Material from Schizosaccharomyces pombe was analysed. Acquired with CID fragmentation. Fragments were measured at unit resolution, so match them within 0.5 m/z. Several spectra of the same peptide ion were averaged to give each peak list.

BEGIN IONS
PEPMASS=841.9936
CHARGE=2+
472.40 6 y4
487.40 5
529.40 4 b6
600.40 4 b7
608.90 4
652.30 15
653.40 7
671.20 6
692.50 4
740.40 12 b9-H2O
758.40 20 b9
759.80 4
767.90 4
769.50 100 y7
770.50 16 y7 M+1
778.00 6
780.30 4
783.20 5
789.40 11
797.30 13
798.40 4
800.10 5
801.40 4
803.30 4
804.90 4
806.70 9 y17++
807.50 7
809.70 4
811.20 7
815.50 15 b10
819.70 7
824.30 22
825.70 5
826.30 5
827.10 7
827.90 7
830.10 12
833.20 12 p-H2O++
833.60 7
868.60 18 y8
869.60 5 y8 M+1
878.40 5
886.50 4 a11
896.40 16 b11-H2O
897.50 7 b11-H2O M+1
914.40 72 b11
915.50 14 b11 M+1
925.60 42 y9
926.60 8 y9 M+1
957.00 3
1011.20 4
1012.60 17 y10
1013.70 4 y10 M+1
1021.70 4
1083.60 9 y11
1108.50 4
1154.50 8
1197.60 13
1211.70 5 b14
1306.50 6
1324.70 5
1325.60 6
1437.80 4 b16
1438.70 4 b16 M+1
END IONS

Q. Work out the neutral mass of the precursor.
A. The m/z less the proton mass (1.00728), all multiplied by 2, is 1681.973 Da.

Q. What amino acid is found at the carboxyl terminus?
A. R, that is, arginine.

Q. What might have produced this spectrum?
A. AISSAVAASGVPSLLLAR (99%)

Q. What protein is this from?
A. Large ribosomal subunit protein uL4A (rpl402, P35679), residues 123 to 140.